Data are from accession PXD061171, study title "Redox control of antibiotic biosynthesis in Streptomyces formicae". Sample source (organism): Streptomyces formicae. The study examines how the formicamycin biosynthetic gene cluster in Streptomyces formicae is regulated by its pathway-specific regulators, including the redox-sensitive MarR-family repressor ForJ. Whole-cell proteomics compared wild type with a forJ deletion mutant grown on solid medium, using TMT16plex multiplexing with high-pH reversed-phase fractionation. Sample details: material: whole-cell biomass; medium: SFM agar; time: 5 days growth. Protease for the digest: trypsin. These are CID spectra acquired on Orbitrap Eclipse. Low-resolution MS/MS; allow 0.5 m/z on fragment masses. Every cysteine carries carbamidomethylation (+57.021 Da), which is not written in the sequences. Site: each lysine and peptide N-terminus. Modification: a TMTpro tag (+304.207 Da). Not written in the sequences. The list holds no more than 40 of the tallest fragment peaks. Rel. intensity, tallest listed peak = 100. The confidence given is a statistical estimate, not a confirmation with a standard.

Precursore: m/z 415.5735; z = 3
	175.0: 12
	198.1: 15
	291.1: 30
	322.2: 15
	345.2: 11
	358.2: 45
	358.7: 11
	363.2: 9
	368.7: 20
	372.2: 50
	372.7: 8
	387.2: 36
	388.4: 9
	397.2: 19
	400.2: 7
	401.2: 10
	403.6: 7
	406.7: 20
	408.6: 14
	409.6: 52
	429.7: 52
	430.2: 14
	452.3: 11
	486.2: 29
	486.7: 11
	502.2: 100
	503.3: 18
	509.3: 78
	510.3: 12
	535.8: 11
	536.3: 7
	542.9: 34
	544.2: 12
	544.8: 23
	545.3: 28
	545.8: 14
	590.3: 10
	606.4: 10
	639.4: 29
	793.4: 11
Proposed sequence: FGPHDLVR [very strong, 99%]
PTMs: only the fixed ones | Formula: C51[13C]7H90N14[15N]2O14 | Calculated mass: 1243.6998 Da | Mass error: -0.9 ppm | Share of listed intensity explained: 62% | Bond coverage: 7 of 7 | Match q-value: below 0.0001 | Source protein: Regulatory protein (KY5_0473c, A0A291Q180) | Position in protein: 601-608 | Protein's organism: Streptomyces formicae
Fragment matches:
	175.0: 12 "y1"
	198.1: 15 "?"
	291.1: 30 "?"
	322.2: 15 "?"
	345.2: 11 "?"
	358.2: 45 "?"
	358.7: 11 "?"
	363.2: 9 "b4-H2O^2"
	368.7: 20 "y6^2"
	372.2: 50 "b4^2"
	372.7: 8 "?"
	387.2: 36 "y3"
	388.4: 9 "y3+i"
	397.2: 19 "y7^2"
	400.2: 7 "?"
	401.2: 10 "?"
	403.6: 7 "?"
	406.7: 20 "?"
	408.6: 14 "?"
	409.6: 52 "prec-H2O^3"
	429.7: 52 "b5^2"
	430.2: 14 "?"
	452.3: 11 "b1"
	486.2: 29 "b6^2"
	486.7: 11 "?"
	502.2: 100 "y4"
	503.3: 18 "y4+i"
	509.3: 78 "b2"
	510.3: 12 "b2+i"
	535.8: 11 "b7^2"
	536.3: 7 "?"
	542.9: 34 "?"
	544.2: 12 "?"
	544.8: 23 "?"
	545.3: 28 "?"
	545.8: 14 "?"
	590.3: 10 "?"
	606.4: 10 "b3"
	639.4: 29 "y5"
	793.4: 11 "y7"